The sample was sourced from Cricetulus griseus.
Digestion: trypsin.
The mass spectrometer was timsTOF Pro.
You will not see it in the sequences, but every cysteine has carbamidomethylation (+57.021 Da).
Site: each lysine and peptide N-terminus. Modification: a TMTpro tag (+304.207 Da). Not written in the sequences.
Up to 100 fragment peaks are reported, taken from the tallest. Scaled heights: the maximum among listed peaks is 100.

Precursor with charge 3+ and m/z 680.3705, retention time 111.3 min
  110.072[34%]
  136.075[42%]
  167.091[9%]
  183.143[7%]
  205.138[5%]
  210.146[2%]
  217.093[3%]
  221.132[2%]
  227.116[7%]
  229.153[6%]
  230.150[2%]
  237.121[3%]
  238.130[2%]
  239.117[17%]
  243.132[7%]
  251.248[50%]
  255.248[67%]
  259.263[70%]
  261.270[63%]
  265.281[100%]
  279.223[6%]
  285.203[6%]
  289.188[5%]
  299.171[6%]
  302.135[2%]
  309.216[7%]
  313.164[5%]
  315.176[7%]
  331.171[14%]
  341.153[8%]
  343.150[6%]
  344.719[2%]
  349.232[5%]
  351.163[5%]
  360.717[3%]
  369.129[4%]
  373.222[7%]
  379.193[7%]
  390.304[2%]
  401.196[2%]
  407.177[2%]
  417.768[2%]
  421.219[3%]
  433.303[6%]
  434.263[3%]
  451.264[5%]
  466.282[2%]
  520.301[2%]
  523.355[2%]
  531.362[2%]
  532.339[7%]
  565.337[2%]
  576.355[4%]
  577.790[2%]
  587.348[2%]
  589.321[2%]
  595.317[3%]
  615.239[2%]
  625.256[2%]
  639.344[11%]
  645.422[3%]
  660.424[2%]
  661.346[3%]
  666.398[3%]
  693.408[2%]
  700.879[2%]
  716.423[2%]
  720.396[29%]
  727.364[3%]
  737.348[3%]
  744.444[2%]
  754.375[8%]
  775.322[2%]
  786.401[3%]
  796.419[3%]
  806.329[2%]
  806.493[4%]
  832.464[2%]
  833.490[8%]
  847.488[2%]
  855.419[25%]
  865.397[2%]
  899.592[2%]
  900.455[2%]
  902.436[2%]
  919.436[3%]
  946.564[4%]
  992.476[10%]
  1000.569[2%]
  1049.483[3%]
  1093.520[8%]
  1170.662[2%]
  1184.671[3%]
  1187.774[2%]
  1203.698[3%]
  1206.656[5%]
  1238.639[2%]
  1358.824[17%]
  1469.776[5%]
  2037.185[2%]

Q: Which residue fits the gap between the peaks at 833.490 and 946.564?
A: For a gap of 113.074, the match is leucine or isoleucine (L/I), with residue mass 113.084.

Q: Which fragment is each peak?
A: immonium Y = 136.075; immonium H = 110.072; b4 = 720.396; y7 = 855.419; y5 = 639.344; y8 = 992.476; y9 = 1093.520; y6 = 754.375; b5 = 833.490; b2 = 532.339; y3 = 451.264; b11-H2O = 1469.776; b6 = 946.564; y6-NH3 = 737.348; b8 = 1184.671; b12-NH3^2+ = 786.401; b10^2+ = 700.879

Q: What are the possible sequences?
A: QVMGLITHTDSTYIR
P(correct): 99%
Other possibilities: -

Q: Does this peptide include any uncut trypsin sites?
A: The peptide contains none.